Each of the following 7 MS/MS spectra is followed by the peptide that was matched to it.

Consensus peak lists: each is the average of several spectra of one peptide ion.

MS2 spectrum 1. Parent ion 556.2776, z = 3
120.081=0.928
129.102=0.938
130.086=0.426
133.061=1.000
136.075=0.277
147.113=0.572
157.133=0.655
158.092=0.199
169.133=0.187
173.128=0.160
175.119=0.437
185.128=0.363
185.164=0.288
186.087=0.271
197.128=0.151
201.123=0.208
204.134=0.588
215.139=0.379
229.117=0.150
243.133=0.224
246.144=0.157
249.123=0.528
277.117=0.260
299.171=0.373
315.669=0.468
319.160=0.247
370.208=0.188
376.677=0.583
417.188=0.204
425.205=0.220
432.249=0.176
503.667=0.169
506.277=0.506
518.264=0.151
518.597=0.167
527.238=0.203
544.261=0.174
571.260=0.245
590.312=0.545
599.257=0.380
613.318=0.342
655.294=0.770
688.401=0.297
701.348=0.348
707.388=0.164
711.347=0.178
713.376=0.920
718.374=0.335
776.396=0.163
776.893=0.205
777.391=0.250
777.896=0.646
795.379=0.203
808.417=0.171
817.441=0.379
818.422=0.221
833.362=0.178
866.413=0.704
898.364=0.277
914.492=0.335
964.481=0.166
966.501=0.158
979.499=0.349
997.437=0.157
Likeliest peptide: FN(deam)HGAQPPVQSALDGK
Posterior probability: 95%
Fragment assignments: {"120.081": "immonium F", "129.102": "y1-H2O+", "130.086": "y1-NH3+", "147.113": "y1+", "204.134": "y2+", "319.160": "y3+", "432.249": "y4+", "506.277": "y10++", "590.312": "y6+", "701.348": "y7-NH3+", "718.374": "y7+", "817.441": "y8+", "833.362": "b8-NH3+", "914.492": "y9+"}

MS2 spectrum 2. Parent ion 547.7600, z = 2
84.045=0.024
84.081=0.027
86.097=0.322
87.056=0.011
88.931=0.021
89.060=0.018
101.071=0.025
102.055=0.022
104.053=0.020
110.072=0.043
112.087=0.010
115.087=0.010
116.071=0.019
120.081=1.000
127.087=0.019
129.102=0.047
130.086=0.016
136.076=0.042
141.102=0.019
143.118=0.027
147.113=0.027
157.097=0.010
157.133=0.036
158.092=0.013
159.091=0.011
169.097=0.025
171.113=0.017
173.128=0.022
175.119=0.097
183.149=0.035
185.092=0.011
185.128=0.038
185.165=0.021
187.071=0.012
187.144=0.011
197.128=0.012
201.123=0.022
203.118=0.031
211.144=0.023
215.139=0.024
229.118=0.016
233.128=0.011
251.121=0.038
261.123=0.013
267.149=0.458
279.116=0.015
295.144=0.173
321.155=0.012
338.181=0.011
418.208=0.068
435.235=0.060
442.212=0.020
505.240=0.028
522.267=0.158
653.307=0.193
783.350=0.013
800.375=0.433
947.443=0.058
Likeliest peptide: FFFMSPYR
Posterior probability: 99%
Fragment assignments: {"104.053": "immonium M", "112.087": "immonium R-NH3", "120.081": "immonium F", "136.076": "immonium Y", "157.097": "internal SP-CO", "158.092": "y1-NH3+", "175.119": "y1+", "185.092": "internal SP", "233.128": "internal PY-CO", "251.121": "internal FM-CO", "261.123": "internal PY", "267.149": "a2+", "279.116": "internal FM", "295.144": "b2+", "321.155": "y2-NH3+", "338.181": "y2+", "418.208": "y3-NH3+", "435.235": "y3+", "442.212": "b3+", "505.240": "y4-NH3+", "522.267": "y4+", "653.307": "y5+", "783.350": "y6-NH3+", "800.375": "y6+", "947.443": "y7+"}

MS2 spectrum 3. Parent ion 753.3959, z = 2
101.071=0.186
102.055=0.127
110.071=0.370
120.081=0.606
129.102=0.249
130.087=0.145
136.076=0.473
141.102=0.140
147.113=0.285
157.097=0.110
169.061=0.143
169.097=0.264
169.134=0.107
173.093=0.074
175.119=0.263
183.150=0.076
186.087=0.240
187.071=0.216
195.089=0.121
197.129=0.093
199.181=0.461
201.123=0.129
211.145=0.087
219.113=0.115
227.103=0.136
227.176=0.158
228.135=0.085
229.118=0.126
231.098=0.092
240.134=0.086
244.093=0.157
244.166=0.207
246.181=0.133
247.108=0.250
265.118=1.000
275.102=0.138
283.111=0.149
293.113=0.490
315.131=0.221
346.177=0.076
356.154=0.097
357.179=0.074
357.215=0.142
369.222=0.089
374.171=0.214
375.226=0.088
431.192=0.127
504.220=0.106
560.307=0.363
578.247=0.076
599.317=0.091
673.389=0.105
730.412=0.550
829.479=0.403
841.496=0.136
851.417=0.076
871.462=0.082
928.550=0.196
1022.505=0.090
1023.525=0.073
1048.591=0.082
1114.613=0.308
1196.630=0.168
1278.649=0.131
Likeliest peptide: EYVGEVVGIGQEVK
Posterior probability: 99%
Fragment assignments: {"101.071": "immonium Q", "102.055": "a1+", "129.102": "y1-H2O+", "130.087": "y1-NH3+", "136.076": "immonium Y", "147.113": "y1+", "157.097": "internal VG", "169.061": "internal GE-H2O", "186.087": "internal GQ", "187.071": "internal GE", "201.123": "internal EV-CO", "228.135": "internal GIG", "229.118": "internal EV", "246.181": "y2+", "265.118": "a2+", "275.102": "b2-H2O+", "293.113": "b2+", "315.131": "internal GQE", "357.179": "internal QEV", "357.215": "y3-H2O+", "374.171": "b3-H2O+", "375.226": "y3+", "431.192": "b4-H2O+", "560.307": "y5+", "578.247": "b5+", "673.389": "y6+", "730.412": "y7+", "829.479": "y8+", "928.550": "y9+", "1114.613": "y11+"}

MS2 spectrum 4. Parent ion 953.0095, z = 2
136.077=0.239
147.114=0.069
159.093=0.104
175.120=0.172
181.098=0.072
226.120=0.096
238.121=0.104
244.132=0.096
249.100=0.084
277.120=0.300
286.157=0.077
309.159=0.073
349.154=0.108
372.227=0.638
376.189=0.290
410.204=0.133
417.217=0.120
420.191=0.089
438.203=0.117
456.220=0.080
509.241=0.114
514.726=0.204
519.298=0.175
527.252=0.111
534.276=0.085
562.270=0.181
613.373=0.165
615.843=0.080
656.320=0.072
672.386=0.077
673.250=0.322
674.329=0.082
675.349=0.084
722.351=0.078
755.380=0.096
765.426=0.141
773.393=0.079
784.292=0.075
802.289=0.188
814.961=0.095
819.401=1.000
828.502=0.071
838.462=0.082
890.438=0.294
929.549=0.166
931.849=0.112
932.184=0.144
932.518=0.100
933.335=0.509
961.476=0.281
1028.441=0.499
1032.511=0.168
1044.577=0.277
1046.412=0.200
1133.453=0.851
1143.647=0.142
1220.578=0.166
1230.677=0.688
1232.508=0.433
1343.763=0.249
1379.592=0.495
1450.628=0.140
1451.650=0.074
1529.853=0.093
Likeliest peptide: FEVWISVDTSKPEVIR
Posterior probability: 99%
Fragment assignments: {"159.093": "immonium W", "175.120": "y1+", "277.120": "b2+", "376.189": "b3+", "534.276": "a4+", "562.270": "b4+", "613.373": "y5+", "615.843": "y11++", "672.386": "y12++", "675.349": "b5+", "765.426": "y13++", "814.961": "y14++", "828.502": "y7+", "929.549": "y8+", "1044.577": "y9+", "1143.647": "y10+", "1230.677": "y11+", "1343.763": "y12+", "1529.853": "y13+"}

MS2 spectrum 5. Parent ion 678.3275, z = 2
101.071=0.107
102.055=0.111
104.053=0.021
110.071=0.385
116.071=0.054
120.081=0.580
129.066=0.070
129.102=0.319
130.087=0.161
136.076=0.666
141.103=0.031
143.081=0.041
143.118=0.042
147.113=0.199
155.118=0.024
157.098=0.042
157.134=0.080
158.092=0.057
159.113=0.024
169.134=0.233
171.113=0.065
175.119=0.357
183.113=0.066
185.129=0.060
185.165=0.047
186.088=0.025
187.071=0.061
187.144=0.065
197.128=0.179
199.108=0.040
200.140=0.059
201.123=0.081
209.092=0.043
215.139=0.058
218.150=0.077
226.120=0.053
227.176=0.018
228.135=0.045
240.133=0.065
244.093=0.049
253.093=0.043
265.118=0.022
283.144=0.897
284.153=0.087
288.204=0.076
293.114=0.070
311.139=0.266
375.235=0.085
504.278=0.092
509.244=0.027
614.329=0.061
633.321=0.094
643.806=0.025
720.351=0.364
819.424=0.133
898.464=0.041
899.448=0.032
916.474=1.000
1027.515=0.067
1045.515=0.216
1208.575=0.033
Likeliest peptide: FYEPVSEESIR
Posterior probability: 99%
Fragment assignments: {"102.055": "immonium E", "120.081": "immonium F", "136.076": "immonium Y", "158.092": "y1-NH3+", "169.134": "internal PV-CO", "175.119": "y1+", "183.113": "internal SI-H2O", "197.128": "internal PV", "201.123": "internal SI", "265.118": "internal YE-CO", "283.144": "a2+", "288.204": "y2+", "293.114": "internal YE", "311.139": "b2+", "375.235": "y3+", "504.278": "y4+", "633.321": "y5+", "720.351": "y6+", "819.424": "y7+", "898.464": "y8-H2O+", "899.448": "y8-NH3+", "916.474": "y8+", "1027.515": "y9-H2O+", "1045.515": "y9+", "1208.575": "y10+"}

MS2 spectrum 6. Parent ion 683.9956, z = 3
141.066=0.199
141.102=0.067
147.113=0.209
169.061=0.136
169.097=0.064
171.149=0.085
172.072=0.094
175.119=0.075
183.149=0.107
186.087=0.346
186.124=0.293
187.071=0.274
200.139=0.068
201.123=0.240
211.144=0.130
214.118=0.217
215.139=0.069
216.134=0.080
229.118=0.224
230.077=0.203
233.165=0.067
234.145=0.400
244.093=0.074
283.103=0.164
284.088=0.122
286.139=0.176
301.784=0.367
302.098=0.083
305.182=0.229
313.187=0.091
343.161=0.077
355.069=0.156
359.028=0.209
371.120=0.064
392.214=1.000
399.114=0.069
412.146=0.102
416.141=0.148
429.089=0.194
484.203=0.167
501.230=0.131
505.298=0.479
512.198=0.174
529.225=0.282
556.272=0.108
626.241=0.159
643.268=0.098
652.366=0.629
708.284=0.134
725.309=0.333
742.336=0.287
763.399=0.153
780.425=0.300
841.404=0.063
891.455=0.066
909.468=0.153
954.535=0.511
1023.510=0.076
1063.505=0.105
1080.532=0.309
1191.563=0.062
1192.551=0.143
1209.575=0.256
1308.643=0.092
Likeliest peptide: GEDNINVVEGNEQFISASK
Posterior probability: 99%
Fragment assignments: {"147.113": "y1+", "169.061": "b2-H2O+", "172.072": "internal GN", "186.124": "internal NV-CO", "187.071": "b2+", "201.123": "internal IS", "214.118": "internal NV", "216.134": "y2-H2O+", "229.118": "internal VE", "230.077": "internal DN", "234.145": "y2+", "244.093": "internal NE", "284.088": "b3-H2O+", "286.139": "internal VEG", "302.098": "b3+", "305.182": "y3+", "313.187": "internal NVV", "343.161": "internal DNI", "392.214": "y4+", "399.114": "b4-NH3+", "416.141": "b4+", "501.230": "a5+", "505.298": "y5+", "512.198": "b5-NH3+", "529.225": "b5+", "626.241": "b6-NH3+", "643.268": "b6+", "652.366": "y6+", "725.309": "b7-NH3+", "742.336": "b7+", "763.399": "y7-NH3+", "780.425": "y7+", "841.404": "b8+", "891.455": "y8-H2O+", "909.468": "y8+", "1023.510": "y9+", "1063.505": "y10-NH3+", "1080.532": "y10+", "1191.563": "y11-H2O+", "1192.551": "y11-NH3+", "1209.575": "y11+", "1308.643": "y12+"}

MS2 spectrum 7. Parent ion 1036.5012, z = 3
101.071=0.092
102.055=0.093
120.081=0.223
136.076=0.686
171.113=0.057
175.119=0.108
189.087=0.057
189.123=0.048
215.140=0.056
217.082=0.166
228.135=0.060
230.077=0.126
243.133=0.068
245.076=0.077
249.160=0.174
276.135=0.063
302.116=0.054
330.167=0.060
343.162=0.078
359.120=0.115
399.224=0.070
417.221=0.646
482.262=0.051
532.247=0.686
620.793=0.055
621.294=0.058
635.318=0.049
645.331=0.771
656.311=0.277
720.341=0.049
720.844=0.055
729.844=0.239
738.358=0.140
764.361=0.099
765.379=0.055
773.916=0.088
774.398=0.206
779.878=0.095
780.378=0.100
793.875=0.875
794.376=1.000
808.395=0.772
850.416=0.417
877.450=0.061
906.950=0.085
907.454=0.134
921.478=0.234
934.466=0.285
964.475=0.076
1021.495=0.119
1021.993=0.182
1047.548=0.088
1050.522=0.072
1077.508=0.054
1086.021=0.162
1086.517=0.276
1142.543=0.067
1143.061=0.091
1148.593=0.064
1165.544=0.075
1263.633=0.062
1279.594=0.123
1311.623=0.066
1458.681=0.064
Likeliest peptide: FPLHEM(ox)RDDVAFQIINDELYLDGNAR
Posterior probability: 90%
Fragment assignments: {"101.071": "immonium Q", "102.055": "immonium E", "120.081": "immonium F", "136.076": "immonium Y", "175.119": "y1+", "343.162": "internal IND", "359.120": "internal NDE", "417.221": "y4+", "532.247": "y5+", "645.331": "y6+", "780.378": "internal PLHEM(ox)R", "808.395": "y7+", "921.478": "y8+", "1050.522": "y9+", "1165.544": "y10+", "1279.594": "y11+", "1458.681": "b25-NH3++"}

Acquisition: Taxonomy: Escherichia coli. Peptides were fragmented with HCD.